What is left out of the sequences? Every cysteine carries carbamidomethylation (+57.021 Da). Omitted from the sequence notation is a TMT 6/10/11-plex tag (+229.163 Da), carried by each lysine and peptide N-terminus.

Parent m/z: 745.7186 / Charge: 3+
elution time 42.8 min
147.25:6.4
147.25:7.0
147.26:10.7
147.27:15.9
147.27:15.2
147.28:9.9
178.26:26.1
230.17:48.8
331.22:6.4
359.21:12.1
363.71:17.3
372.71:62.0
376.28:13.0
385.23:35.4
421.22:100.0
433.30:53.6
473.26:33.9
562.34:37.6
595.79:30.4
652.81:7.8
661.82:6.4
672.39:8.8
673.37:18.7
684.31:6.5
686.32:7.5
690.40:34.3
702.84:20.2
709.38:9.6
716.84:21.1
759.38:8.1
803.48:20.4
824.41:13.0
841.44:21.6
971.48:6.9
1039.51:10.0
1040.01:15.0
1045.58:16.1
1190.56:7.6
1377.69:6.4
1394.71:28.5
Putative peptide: ENPRN(deam)FSDNQLQEGK
Certainty: near certain, 99%
Could also be: nothing close
Calculated mass: 2234.1333 Da
Matched intensity: 69%
Bond coverage: 11 of 14
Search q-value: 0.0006
Measured neutral mass: 2234.134 Da
Ions assigned: 421.22 = b5^2, 433.30 = y2, 230.17 = cleaved tag, 562.34 = y3, 690.40 = y4, 473.26 = b2, 595.79 = b8^2, 1394.71 = y10, 841.44 = b5, 716.84 = b10^2, 803.48 = y5, 673.37 = y4-17, 363.71 = b4^2, 1045.58 = y7, 376.28 = y1, 824.41 = b5-17, 359.21 = b1, 709.38 = b4-17, 672.39 = y4-18, 652.81 = b9^2, 1190.56 = b8, 971.48 = b6-17, 331.22 = a1, 1377.69 = y10-17

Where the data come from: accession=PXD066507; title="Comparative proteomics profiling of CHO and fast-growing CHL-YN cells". Sample from Cricetulus griseus. The sample: tmt channels: CHO-K1-IgG cells, CHL-YN-IgG cells, lung tissue (triplicates); fraction: 23. Protein digestion was performed with trypsin. Spectra from Orbitrap Fusion Lumos, fragmentation method HCD.